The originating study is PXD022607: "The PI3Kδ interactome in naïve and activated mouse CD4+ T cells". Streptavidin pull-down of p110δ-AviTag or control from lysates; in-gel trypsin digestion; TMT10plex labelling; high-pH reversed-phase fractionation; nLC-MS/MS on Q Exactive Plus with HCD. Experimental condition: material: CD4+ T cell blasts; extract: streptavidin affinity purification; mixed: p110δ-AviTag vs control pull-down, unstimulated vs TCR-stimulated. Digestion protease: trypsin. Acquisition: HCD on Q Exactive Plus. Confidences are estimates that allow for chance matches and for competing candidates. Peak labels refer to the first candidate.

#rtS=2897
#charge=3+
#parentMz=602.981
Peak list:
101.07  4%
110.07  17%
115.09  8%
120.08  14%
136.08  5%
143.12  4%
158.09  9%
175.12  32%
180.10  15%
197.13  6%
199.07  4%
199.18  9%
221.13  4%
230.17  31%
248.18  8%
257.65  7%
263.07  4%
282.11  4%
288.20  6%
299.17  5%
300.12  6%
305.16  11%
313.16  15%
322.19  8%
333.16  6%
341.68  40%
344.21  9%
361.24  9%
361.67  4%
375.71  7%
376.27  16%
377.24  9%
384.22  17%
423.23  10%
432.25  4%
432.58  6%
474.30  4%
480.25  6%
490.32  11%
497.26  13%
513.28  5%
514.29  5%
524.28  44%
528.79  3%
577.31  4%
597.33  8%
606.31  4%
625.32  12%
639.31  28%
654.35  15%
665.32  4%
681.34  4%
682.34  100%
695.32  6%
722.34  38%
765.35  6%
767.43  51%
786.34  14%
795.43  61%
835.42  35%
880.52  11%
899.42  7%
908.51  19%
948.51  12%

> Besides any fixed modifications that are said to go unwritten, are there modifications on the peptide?
Yep: a TMT 6/10/11-plex tag on the N-terminus, oxidation on H2 and oxidation on M8.

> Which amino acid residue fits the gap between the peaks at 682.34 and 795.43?
Spacing 113.09 -> leucine or isoleucine (L/I), residue mass 113.08.

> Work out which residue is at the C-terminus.
Arginine (R)

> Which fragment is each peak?
* 682.34 = b4
* 795.43 = b5
* 767.43 = a5
* 524.28 = y4
* 341.68 = b4²⁺
* 722.34 = y6-CH4SO
* 835.42 = y7-CH4SO
* 175.12 = y1
* 230.17 = tag ion
* 639.31 = y5
* 908.51 = b6
* 110.07 = imm. H
* 313.16 = b3²⁺
* 654.35 = a4
* 786.34 = y6
* 120.08 = imm. F
* 497.26 = b2
* 625.32 = b3
* 948.51 = y8-CH4SO
* 880.52 = a6
* 305.16 = y2-NH3
* 423.23 = y3
* 158.09 = y1-NH3
* 344.21 = b1
* 597.33 = a3
* 322.19 = y2
* 899.42 = y7
* 333.16 = b4-NH3²⁺
* 101.07 = imm. Q
* 263.07 = int. M[Oxidation]D
* 665.32 = b4-NH3

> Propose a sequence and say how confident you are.
[TMT6plex]-NH[Oxidation]QGLLLM[Oxidation]DTTFR
Probability correct: 0.90